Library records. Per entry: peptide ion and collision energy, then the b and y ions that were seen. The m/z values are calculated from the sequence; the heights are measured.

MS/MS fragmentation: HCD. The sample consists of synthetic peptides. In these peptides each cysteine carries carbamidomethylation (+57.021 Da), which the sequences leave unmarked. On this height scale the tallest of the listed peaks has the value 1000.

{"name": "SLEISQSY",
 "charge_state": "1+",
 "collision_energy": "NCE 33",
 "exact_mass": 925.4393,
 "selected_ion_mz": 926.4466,
 "peak_list": [[182.081, 110, "y1"], [201.123, 620, "b2"], [269.113, 110, "y2"], [330.166, 1000, "b3"], [397.172, 50, "y3"], [443.250, 130, "b4"], [484.204, 50, "y4"], [530.282, 80, "b5"], [597.288, 20, "y5"], [658.341, 10, "b6"], [745.373, 30, "b7"]]}

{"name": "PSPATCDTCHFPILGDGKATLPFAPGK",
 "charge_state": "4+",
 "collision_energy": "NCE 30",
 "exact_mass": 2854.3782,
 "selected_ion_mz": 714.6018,
 "peak_list": [[147.113, 127, "y1"], [185.092, 535, "b2"], [204.134, 85, "y2"], [301.187, 1000, "y3"], [308.676, 28, "y6(2+)"], [353.182, 28, "b4"], [372.224, 113, "y4"], [515.308, 28, "y10(2+)"], [543.819, 155, "y11(2+)"], [564.216, 99, "b10(2+)"], [601.332, 28, "y12(2+)"], [616.345, 451, "y6"], [622.681, 14, "y18(3+)"], [629.843, 42, "y13(2+)"], [637.750, 113, "b11(2+)"], [686.385, 99, "y14(2+)"], [709.707, 56, "y20(3+)"], [729.287, 28, "b7"], [729.429, 85, "y7"], [742.818, 28, "b13(2+)"], [747.354, 28, "b21(3+)"], [791.454, 493, "y16(2+)"], [801.393, 70, "y22(3+)"], [830.477, 141, "y8"], [835.075, 141, "y23(3+)"], [858.754, 56, "y24(3+)"], [864.988, 70, "y17(2+)"], [891.105, 605, "y25(3+)"], [901.514, 253, "y9"], [1086.631, 56, "y11"], [1258.679, 70, "y13"]]}

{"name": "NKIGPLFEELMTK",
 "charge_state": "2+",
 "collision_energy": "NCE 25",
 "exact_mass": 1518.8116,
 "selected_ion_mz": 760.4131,
 "peak_list": [[147.113, 50, "y1"], [243.145, 510, "b2"], [248.160, 100, "y2"], [356.229, 610, "b3"], [379.201, 40, "y3"], [413.251, 170, "b4"], [492.285, 60, "y4"], [510.303, 10, "b5"], [554.291, 20, "y9(2+)"], [582.802, 10, "y10(2+)"], [621.328, 40, "y5"], [623.388, 30, "b6"], [639.344, 20, "y11(2+)"], [687.360, 10, "b12(2+)"], [703.392, 100, "y12(2+)"], [750.370, 60, "y6"], [770.456, 20, "b7"], [897.439, 60, "y7"], [899.499, 30, "b8"], [1010.523, 20, "y8"], [1028.541, 30, "b9"], [1107.575, 280, "y9"], [1141.625, 40, "b10"], [1164.597, 1000, "y10"], [1272.666, 70, "b11"], [1277.681, 620, "y11"], [1373.713, 30, "b12"]]}

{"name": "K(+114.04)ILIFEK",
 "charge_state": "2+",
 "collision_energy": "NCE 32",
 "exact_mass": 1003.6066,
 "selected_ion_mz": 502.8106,
 "peak_list": [[147.113, 320, "y1"], [276.155, 210, "y2"], [356.229, 110, "b2"], [423.224, 610, "y3"], [469.313, 140, "b3"], [536.308, 310, "y4"], [582.397, 110, "b4"], [649.392, 1000, "y5"], [729.466, 70, "b5"], [762.476, 270, "y6"], [858.508, 40, "b6"]]}

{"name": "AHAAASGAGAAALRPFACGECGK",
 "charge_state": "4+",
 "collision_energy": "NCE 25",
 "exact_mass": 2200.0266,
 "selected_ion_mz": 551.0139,
 "peak_list": [[204.134, 10, "y2"], [209.103, 10, "b2"], [280.140, 20, "b3"], [319.156, 100, "b8(2+)"], [347.667, 190, "b9(2+)"], [351.178, 10, "b4"], [355.633, 10, "y6(2+)"], [364.165, 30, "y3"], [383.186, 190, "b10(2+)"], [418.704, 90, "b11(2+)"], [422.215, 30, "b5"], [454.223, 10, "b12(2+)"], [479.564, 60, "y13(3+)"], [566.268, 160, "b7"], [591.263, 120, "y10(2+)"], [637.305, 100, "b8"], [647.805, 440, "y11(2+)"], [683.324, 930, "y12(2+)"], [694.327, 400, "b9"], [710.260, 30, "y6"], [718.842, 1000, "y13(2+)"], [754.361, 150, "y14(2+)"], [765.364, 170, "b10"], [782.872, 360, "y15(2+)"], [818.390, 10, "y16(2+)"], [836.401, 20, "b11"], [846.901, 10, "y17(2+)"], [1025.418, 10, "y9"]]}

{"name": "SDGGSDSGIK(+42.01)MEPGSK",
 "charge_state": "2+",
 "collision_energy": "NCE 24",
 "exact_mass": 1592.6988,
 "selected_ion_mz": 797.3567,
 "peak_list": [[147.113, 20, "y1"], [203.066, 40, "b2"], [234.145, 20, "y2"], [260.088, 10, "b3"], [291.166, 40, "y3"], [317.109, 80, "b4"], [388.219, 1000, "y4"], [404.141, 80, "b5"], [517.262, 270, "y5"], [519.168, 100, "b6"], [606.200, 90, "b7"], [639.306, 20, "y12(2+)"], [648.302, 330, "y6"], [663.222, 50, "b8"], [667.816, 20, "y13(2+)"], [696.327, 200, "y14(2+)"], [753.841, 20, "y15(2+)"], [776.306, 160, "b9"], [818.408, 570, "y7"], [931.492, 120, "y8"], [946.411, 120, "b10"], [988.513, 330, "y9"], [1075.545, 250, "y10"], [1077.452, 130, "b11"], [1190.572, 200, "y11"], [1206.494, 280, "b12"], [1277.604, 90, "y12"], [1334.626, 20, "y13"], [1391.647, 40, "y14"], [1447.601, 20, "b15"]]}

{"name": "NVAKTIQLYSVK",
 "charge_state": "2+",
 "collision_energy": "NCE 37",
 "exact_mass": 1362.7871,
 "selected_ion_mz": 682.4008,
 "peak_list": [[147.113, 710, "y1"], [214.119, 50, "b2"], [246.181, 300, "y2"], [285.156, 40, "b3"], [333.213, 680, "y3"], [413.251, 750, "b4"], [496.277, 750, "y4"], [514.298, 100, "b5"], [540.327, 50, "y9(2+)"], [609.361, 540, "y5"], [625.379, 50, "y11(2+)"], [627.382, 40, "b6"], [737.419, 480, "y6"], [755.441, 50, "b7"], [850.503, 590, "y7"], [868.525, 50, "b8"], [951.551, 1000, "y8"], [1079.646, 40, "y9"]]}

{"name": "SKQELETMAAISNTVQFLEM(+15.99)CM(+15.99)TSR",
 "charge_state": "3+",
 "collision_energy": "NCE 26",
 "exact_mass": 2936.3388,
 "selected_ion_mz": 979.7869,
 "peak_list": [[175.119, 188, "y1"], [262.151, 359, "y2"], [363.199, 266, "y3"], [409.154, 109, "y6(2+)"], [473.235, 125, "b4"], [509.747, 125, "b9(2+)"], [510.234, 156, "y4"], [530.217, 172, "y8(2+)"], [545.266, 203, "b10(2+)"], [586.320, 344, "b5"], [603.751, 172, "y9(2+)"], [645.324, 141, "b12(2+)"], [670.265, 406, "y5"], [715.362, 250, "b6"], [752.869, 359, "b14(2+)"], [802.403, 125, "b15(2+)"], [816.410, 219, "b7"], [817.300, 562, "y6"], [946.343, 1000, "y7"], [947.450, 359, "b8"], [1018.487, 453, "b9"], [1059.427, 766, "y8"], [1089.525, 719, "b10"], [1202.609, 594, "b11"], [1206.495, 906, "y9"], [1289.641, 172, "b12"], [1334.554, 797, "y10"], [1433.622, 172, "y11"], [1603.800, 172, "b15"]]}

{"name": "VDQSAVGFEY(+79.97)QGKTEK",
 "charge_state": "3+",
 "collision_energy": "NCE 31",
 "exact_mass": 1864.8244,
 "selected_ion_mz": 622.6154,
 "peak_list": [[147.113, 130, "y1"], [215.103, 300, "b2"], [276.155, 70, "y2"], [343.161, 110, "b3"], [377.203, 170, "y3"], [430.193, 10, "b4"], [467.208, 60, "y7(2+)"], [501.230, 90, "b5"], [505.298, 40, "y4"], [531.729, 110, "y8(2+)"], [562.320, 210, "y5"], [605.263, 280, "y9(2+)"], [633.774, 1000, "y10(2+)"], [683.308, 590, "y11(2+)"], [690.378, 130, "y6"], [718.826, 280, "y12(2+)"], [762.343, 450, "y13(2+)"], [826.372, 60, "y14(2+)"], [883.885, 290, "y15(2+)"], [933.408, 310, "y7"], [1062.450, 290, "y8"], [1209.519, 160, "y9"], [1266.540, 740, "y10"], [1365.609, 150, "y11"], [1436.646, 20, "y12"], [1523.678, 40, "y13"]]}

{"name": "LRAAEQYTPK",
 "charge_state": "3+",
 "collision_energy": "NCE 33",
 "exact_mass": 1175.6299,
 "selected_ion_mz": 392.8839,
 "peak_list": [[147.113, 330, "y1"], [206.637, 20, "b4(2+)"], [244.166, 1000, "y2"], [270.192, 220, "b2"], [271.158, 50, "b5(2+)"], [341.230, 270, "b3"], [345.213, 210, "y3"], [412.267, 590, "b4"], [508.277, 120, "y4"], [541.309, 470, "b5"], [636.335, 50, "y5"], [669.368, 140, "b6"], [765.378, 10, "y6"]]}